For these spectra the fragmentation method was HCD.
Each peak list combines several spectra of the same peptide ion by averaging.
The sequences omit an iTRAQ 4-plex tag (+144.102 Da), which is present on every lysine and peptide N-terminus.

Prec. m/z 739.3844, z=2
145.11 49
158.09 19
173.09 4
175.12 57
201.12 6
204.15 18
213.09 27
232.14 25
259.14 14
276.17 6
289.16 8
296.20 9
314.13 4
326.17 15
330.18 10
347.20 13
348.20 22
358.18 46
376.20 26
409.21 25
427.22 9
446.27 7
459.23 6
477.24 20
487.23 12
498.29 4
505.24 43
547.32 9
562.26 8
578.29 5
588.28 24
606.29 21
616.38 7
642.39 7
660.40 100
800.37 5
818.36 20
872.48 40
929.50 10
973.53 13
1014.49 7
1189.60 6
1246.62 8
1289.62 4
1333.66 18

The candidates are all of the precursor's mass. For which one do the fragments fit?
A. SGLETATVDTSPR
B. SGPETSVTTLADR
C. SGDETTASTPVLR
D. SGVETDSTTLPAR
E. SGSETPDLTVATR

Answer: E

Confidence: confident
Labelled peaks: 175.12 [y1], 276.17 [y2], 347.20 [y3], 446.27 [y4], 547.32 [y5], 660.40 [y6], 872.48 [y8], 973.53 [y9], 1189.60 [y11], 1246.62 [y12], 232.14 [b1], 289.16 [b2], 376.20 [b3], 505.24 [b4], 606.29 [b5], 818.36 [b7], 158.09 [y1-NH3], 259.14 [y2-NH3], 330.18 [y3-NH3], 642.39 [y6-H2O], 358.18 [b3-H2O], 487.23 [b4-H2O], 588.28 [b5-H2O], 1014.49 [b9-H2O], 204.15 [a1], 348.20 [a3], 477.24 [a4], 578.29 [a5], 173.09 [int(AT)], 201.12 [int(TV)], 213.09 [int(PD)], 314.13 [int(TPD)], 326.17 [int(PDL)], 427.22 [int(TPDL)], 145.11 [whole tag]